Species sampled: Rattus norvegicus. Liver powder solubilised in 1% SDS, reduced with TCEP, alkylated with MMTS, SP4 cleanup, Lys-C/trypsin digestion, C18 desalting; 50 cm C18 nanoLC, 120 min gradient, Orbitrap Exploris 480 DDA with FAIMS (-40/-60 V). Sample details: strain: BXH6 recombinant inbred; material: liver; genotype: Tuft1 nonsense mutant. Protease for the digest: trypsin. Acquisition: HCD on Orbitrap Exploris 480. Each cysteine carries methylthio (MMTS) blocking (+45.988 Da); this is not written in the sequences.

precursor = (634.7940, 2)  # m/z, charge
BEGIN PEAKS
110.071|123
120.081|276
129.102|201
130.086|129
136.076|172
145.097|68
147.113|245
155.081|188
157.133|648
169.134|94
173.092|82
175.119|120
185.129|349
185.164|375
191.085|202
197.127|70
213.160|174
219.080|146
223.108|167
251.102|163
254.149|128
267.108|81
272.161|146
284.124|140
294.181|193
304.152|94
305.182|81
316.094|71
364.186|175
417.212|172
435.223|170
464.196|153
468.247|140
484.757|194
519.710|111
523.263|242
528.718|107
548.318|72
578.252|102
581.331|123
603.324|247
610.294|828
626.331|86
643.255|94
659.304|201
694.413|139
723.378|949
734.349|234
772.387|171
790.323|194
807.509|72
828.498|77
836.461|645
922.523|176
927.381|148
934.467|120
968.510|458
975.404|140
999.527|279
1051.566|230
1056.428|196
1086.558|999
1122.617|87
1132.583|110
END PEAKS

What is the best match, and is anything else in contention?
LVEHFCAEFK
ID confidence: 99%

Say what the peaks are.
110.07: immonium H, 120.08: immonium F, 129.10: y1-H2O+, 130.09: y1-NH3+, 147.11: y1+, 185.16: a2+, 213.16: b2+, 294.18: y2+, 464.20: y7++, 519.71: y8-H2O++, 528.72: y8++, 578.25: y9++, 626.33: b5+, 643.26: y5+, 790.32: y6+, 927.38: y7+, 975.40: b8+, 1056.43: y8+

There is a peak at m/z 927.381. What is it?
m/z: 927.381 | Ion: y7+ | Description: the last 7 residues (HFCAEFK), charge 1+